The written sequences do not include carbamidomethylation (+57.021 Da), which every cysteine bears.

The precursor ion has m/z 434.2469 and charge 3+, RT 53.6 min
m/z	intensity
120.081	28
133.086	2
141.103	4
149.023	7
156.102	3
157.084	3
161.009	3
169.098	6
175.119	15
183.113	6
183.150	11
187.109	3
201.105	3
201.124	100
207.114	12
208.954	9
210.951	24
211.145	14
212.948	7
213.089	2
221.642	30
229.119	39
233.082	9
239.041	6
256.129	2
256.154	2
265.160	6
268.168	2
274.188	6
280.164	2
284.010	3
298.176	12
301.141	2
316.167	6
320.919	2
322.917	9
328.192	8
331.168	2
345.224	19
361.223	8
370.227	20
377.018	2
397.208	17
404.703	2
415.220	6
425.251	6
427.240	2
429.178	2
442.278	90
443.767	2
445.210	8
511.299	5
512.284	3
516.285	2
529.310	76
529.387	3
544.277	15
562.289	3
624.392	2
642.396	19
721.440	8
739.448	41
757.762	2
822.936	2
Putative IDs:
1) DLVSFPLSPAVR | 99%
Calculated monoisotopic mass: 1299.7187 Da
Precursor error: +0.1 ppm
Explained intensity: 80%
Bonds covered: 9 of 11
Protein: DNA repair protein RAD51 homolog 3 (RAD51C, O43502)
Location: 13-24
Protein's organism: Homo sapiens
Measured neutral mass: 1299.719 Da
Residues whose order the peaks leave open: D1-L2, V3-S4
Marked peaks: 120.08 -> imm. F, 141.10 -> PA-CO internal, 169.10 -> PA internal, 175.12 -> y1, 183.15 -> PL-CO internal, 187.11 -> VS internal, 201.12 -> a2, 211.15 -> PL internal, 221.64 -> y4++, 229.12 -> b2, 256.13 -> SPA internal, 256.15 -> y5-H2O++, 265.16 -> y5++, 268.17 -> PAV internal, 274.19 -> y2, 280.16 -> PLS-H2O internal, 298.18 -> PLS internal, 345.22 -> y3, 361.22 -> y7-H2O++, 370.23 -> y7++, 397.21 -> b4-H2O, 415.22 -> b4, 425.25 -> y4-NH3, 442.28 -> y4, 443.77 -> y8++, 511.30 -> y5-H2O, 512.28 -> y5-NH3, 529.31 -> y5, 544.28 -> b5-H2O, 562.29 -> b5, 642.40 -> y6, 721.44 -> y7-H2O, 739.45 -> y7

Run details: The material is from Homo sapiens. The proteins had been digested by trypsin. How were the ions fragmented? By HCD.